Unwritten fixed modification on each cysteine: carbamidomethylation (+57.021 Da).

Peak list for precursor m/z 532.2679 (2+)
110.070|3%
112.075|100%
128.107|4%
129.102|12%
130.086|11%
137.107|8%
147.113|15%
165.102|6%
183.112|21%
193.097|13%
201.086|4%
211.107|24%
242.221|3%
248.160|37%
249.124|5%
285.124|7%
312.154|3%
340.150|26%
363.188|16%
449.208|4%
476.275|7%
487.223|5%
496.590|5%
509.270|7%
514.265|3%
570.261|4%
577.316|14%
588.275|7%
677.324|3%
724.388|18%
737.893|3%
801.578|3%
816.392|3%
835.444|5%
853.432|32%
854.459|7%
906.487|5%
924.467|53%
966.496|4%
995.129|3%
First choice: (+42.01)-PAEFTIDTK - very high, 99%
Modifications: acetylation on the N-terminus
Theoretical neutral mass: 1062.5233 Da
Mass error: -2.0 ppm
Intensity explained: 82%
Observed mass: 1062.521 Da
Residues whose order the peaks leave open: none
Assigned peaks: 147.11 (y1 +K), 248.16 (y2 +T), 363.19 (y3 +D), 476.28 (y4 +I), 577.32 (y5 +T), 724.39 (y6 +F), 853.43 (y7 +E), 924.47 (y8 +A), 211.11 (b2 +(+42.01)-PA), 340.15 (b3 +E), 487.22 (b4 +F), 129.10 (y1-H2O), 130.09 (y1-NH3), 193.10 (b2-H2O), 570.26 (b5-H2O), 112.08 (a1), 183.11 (a2), 312.15 (a3), 201.09 (int(AE)), 249.12 (int(FT))

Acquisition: In terms of species, the sample is from Homo sapiens. Digestion protease: trypsin. Precursors were fragmented using HCD.